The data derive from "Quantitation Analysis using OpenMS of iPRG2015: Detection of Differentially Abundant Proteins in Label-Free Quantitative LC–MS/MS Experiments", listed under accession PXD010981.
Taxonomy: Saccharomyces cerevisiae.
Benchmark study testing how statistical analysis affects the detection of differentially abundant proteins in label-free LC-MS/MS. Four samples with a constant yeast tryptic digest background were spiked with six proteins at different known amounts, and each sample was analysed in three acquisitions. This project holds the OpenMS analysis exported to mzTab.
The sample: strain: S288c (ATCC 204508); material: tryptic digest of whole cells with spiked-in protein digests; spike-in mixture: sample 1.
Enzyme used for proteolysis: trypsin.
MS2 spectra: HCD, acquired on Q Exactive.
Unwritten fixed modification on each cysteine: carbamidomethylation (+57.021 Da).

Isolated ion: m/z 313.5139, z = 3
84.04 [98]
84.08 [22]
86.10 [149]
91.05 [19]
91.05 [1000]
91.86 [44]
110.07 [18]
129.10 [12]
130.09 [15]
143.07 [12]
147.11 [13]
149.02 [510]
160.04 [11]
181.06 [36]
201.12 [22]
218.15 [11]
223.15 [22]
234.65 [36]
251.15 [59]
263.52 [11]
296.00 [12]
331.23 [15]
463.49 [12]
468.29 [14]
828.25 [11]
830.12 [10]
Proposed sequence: EDLIHIAK
Probability correct: 90%
Formula: C42H71N11O13; Theoretical neutral mass: 937.5233 Da; Error: -3.6 ppm; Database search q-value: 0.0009; Protein: T-complex protein 1 subunit beta (CCT2, P39076); Observed mass: 937.520 Da; Residues whose order the peaks leave open: E1-I4
What each peak is: imm(E-H2O) = 84.04 | imm(K-NH3) = 84.08 | imm(L/I) = 86.10 | imm(H) = 110.07 | y1-H2O = 129.10 | y1-NH3 = 130.09 | y1 = 147.11 | y2-NH3 = 201.12 | y2 = 218.15 | y4++ = 234.65 | y3 = 331.23 | y4 = 468.29